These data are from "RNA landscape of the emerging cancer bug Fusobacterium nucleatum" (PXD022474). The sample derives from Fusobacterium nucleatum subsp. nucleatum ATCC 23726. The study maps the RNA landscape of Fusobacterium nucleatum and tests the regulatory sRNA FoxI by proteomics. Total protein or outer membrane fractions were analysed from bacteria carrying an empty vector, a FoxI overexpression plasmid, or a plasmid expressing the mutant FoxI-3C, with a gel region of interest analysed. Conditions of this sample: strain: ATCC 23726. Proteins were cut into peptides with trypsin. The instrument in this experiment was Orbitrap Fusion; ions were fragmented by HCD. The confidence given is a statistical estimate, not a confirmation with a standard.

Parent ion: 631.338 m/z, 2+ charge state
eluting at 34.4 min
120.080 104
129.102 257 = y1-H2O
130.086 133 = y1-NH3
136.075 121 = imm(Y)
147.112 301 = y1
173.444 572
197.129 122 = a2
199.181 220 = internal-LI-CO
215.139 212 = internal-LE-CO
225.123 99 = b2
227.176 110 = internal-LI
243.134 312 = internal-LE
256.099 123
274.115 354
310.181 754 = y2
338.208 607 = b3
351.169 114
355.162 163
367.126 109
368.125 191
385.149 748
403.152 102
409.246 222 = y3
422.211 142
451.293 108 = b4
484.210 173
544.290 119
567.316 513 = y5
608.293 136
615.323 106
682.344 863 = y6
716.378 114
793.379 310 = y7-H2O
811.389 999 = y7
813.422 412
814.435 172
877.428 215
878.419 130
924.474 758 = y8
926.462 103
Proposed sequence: (pyro)-QLILEDGTVYK (prob. 0.99)
Elemental formula: C58H92N12O19
Calculated mass: 1260.6602 Da
Explained intensity: 61%
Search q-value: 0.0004
Taxon: Fusobacterium nucleatum
Order not shown by the fragments: Q1-L2, G7-T8